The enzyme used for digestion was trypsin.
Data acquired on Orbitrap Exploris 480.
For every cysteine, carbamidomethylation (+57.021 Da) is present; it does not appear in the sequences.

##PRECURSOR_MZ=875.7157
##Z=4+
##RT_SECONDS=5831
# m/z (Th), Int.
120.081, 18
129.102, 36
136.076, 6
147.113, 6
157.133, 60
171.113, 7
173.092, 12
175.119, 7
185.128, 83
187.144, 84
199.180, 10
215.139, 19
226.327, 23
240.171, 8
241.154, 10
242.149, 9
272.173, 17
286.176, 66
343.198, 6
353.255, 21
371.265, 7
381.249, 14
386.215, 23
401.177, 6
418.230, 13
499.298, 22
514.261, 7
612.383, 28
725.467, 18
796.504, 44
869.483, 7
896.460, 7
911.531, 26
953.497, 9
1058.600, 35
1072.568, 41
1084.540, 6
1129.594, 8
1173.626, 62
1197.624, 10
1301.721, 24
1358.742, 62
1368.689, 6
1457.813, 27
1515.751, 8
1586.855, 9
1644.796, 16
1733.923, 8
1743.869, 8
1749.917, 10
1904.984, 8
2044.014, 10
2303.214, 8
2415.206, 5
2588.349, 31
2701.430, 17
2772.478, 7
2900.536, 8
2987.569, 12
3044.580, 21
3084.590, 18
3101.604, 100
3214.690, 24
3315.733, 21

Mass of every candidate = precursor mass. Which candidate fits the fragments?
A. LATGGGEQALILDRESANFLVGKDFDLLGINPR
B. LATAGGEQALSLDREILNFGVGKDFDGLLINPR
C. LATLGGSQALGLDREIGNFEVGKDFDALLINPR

C, that is, LATLGGSQALGLDREIGNFEVGKDFDALLINPR.

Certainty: 99%
Annotated peaks:
120.081  immonium F
157.133  a2
171.113  LG internal
173.092  AT internal
175.119  y1
185.128  b2
187.144  TL-28 internal
215.139  TL internal
242.149  ALG internal
272.173  y2
286.176  b3
343.198  ATLG internal
381.249  b4-18
386.215  y3
401.177  DRE internal
499.298  y4
514.261  LDRE internal
612.383  y5
725.467  y6
796.504  y7
911.531  y8
1058.600  y9
1129.594  y32^3
1173.626  y10
1301.721  y11
1358.742  y12
1457.813  y13
1586.855  y14
1733.923  y15
1749.917  b18-17
1904.984  y17
2303.214  y20
2588.349  y23
2701.430  y24
2772.478  y25
2900.536  y26
2987.569  y27
3044.580  y28
3084.590  y29-17
3101.604  y29
3214.690  y30
3315.733  y31